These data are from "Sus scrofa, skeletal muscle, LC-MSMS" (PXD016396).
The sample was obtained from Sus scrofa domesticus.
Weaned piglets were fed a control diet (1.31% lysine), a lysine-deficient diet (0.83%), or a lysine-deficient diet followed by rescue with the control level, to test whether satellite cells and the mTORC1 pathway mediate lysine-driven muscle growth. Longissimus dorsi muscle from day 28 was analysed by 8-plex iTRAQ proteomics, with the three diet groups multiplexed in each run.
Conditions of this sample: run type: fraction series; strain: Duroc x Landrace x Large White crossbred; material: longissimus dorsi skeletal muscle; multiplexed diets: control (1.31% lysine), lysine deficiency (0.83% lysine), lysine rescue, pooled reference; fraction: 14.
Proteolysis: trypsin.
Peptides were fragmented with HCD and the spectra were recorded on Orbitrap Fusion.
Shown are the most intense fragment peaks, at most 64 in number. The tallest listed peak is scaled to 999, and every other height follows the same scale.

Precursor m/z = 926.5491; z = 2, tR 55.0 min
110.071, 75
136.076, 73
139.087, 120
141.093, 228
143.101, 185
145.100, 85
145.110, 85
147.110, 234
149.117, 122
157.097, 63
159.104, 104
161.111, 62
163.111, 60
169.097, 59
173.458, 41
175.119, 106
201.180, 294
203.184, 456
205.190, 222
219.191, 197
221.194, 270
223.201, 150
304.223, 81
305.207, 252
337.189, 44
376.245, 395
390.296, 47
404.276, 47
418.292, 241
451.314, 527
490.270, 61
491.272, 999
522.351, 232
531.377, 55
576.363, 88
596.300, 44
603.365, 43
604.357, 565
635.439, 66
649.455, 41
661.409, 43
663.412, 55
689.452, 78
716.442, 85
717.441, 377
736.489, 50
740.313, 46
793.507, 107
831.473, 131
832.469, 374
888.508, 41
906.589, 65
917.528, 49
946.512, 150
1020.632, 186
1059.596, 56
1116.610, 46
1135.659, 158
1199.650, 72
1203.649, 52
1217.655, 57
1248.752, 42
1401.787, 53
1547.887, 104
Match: [iTRAQ8plex]-ADLIN[Deamidated]NLGTIAK[iTRAQ8plex]
Assignment confidence: 99%
Close rivals: none
Modified residues: an iTRAQ 8-plex tag on the N-terminus, deamidation on N5 and an iTRAQ 8-plex tag on K12
Formula: C68[13C]14H142N20[15N]2O25
Calculated mass: 1851.0927 Da
Error: -4.9 ppm
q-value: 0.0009
Observed mass: 1851.084 Da
Marked peaks:
110.071, 75 ?
136.076, 73 ?
139.087, 120 ?
141.093, 228 ?
143.101, 185 ?
145.100, 85 ?
145.110, 85 ?
147.110, 234 ?
149.117, 122 ?
157.097, 63 ?
159.104, 104 ?
161.111, 62 ?
163.111, 60 ?
169.097, 59 ?
173.458, 41 ?
175.119, 106 ?
201.180, 294 ?
203.184, 456 ?
205.190, 222 ?
219.191, 197 ?
221.194, 270 ?
223.201, 150 ?
304.223, 81 ?
305.207, 252 ?
337.189, 44 ?
376.245, 395 b1
390.296, 47 ?
404.276, 47 ?
418.292, 241 ?
451.314, 527 y1
490.270, 61 ?
491.272, 999 b2
522.351, 232 y2
531.377, 55 ?
576.363, 88 a3
596.300, 44 ?
603.365, 43 ?
604.357, 565 b3
635.439, 66 y3
649.455, 41 ?
661.409, 43 ?
663.412, 55 ?
689.452, 78 a4
716.442, 85 ?
717.441, 377 b4
736.489, 50 y4
740.313, 46 ?
793.507, 107 y5
831.473, 131 ?
832.469, 374 b5
888.508, 41 ?
906.589, 65 y6
917.528, 49 ?
946.512, 150 b6
1020.632, 186 y7
1059.596, 56 b7
1116.610, 46 b8
1135.659, 158 y8
1199.650, 72 b9-H2O
1203.649, 52 ?
1217.655, 57 b9
1248.752, 42 y9
1401.787, 53 b11
1547.887, 104 ?